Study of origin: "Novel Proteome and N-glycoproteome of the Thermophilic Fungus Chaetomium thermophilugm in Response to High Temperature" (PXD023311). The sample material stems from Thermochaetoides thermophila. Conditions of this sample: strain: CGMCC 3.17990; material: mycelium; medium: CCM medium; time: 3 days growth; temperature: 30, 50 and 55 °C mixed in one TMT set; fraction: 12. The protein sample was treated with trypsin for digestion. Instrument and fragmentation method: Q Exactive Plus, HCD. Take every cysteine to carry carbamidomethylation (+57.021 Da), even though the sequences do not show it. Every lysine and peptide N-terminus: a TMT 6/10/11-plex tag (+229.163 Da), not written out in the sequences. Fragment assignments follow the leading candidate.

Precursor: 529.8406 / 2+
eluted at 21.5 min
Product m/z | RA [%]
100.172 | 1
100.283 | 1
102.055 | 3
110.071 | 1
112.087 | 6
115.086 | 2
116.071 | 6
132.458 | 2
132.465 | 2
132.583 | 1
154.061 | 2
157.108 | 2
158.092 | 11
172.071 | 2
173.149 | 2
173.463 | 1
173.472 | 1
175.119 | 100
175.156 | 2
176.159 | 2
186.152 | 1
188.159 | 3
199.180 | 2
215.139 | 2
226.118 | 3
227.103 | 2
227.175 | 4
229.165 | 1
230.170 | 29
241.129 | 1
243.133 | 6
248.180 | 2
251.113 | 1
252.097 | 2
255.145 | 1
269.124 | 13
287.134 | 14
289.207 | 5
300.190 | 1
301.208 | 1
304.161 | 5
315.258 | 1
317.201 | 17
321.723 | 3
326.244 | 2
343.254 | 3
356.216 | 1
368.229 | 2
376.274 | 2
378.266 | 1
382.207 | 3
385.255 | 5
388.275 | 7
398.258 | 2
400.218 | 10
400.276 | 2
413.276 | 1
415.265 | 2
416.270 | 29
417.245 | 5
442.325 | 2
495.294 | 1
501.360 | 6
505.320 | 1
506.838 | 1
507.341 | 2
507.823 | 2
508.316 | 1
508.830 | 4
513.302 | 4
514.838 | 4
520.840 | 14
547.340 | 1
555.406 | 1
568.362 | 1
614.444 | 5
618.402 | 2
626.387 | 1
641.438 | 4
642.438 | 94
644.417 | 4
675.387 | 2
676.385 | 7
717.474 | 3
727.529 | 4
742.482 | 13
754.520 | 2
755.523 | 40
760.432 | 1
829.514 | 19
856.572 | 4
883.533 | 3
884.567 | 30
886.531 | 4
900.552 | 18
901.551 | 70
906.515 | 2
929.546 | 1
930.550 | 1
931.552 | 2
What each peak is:
y1 +R 175.12
y2 +E 304.16
y3 +I 417.25
y6 +VLL 742.48
b1 +S 317.20
b2 +V 416.27
b4 +LL 642.44
b5 +I 755.52
b6 +E 884.57
y1-H2O 157.11
y1-NH3 158.09
y2-NH3 287.13
y3-NH3 400.22
y4-NH3 513.30
y5-NH3 626.39
b2-H2O 398.26
a1 289.21
a2 388.28
a3 501.36
a4 614.44
a5 727.53
a6 856.57
prec-H2O^2+ 520.84
int. LL-CO 199.18
int. IE-CO 215.14
int. LL 227.18
int. IE 243.13
int. VLL 326.24
int. LIE 356.22
immonium E 102.06
immonium R-NH3 112.09
whole tag 230.17
Leading candidate: SVLLIER
Confidence in the match: about even, 50%
Close rivals: SVILLER (less likely, 35%)
Another precursor seems to contribute: AVFEPLR/2 at m/z 530.82, with y3 385.26, b2 400.28, b3 547.34, b4 676.39, y6 760.43